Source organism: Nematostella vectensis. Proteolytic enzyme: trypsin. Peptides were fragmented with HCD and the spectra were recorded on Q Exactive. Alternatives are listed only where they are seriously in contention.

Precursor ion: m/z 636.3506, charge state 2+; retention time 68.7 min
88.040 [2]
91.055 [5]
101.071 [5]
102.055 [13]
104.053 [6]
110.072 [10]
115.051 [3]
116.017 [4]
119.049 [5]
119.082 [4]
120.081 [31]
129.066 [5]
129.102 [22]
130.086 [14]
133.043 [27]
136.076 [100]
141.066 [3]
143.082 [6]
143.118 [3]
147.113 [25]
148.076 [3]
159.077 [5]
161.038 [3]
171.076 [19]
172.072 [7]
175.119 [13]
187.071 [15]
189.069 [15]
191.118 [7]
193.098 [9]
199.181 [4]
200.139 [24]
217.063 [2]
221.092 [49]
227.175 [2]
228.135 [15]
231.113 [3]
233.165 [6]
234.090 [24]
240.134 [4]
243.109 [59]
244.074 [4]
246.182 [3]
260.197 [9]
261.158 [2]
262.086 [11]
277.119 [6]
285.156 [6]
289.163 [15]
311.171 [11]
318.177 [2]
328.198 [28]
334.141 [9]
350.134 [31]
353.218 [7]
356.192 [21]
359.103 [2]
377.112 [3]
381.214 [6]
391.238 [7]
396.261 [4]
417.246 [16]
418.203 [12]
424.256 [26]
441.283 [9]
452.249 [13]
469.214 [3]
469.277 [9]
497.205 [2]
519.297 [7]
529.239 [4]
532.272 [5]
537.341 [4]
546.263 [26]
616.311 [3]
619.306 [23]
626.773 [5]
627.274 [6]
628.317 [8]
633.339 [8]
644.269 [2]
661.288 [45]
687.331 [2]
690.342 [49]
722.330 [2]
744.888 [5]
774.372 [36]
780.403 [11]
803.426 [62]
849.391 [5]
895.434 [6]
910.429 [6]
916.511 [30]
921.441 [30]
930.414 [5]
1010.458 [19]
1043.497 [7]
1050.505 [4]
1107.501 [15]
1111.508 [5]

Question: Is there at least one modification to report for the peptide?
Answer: Modifications to report: none.

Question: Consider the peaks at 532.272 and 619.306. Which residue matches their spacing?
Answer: The separation is 87.034, consistent with serine (S) at residue mass 87.032.

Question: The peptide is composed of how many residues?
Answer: Its length is 13 residues.

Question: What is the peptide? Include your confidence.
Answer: {"AGNLLLASDGNVK": "99%"}

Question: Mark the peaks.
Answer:
88.040 → immonium D
101.071 → a2
129.066 → b2
129.102 → y1-H2O
130.086 → y1-NH3
147.113 → y1
243.109 → b3
246.182 → y2
285.156 → int GNL
328.198 → a4
356.192 → b4
417.246 → y4
441.283 → a5
452.249 → b5-NH3
469.277 → b5
532.272 → y5
619.306 → y6
690.342 → y7
803.426 → y8
916.511 → y9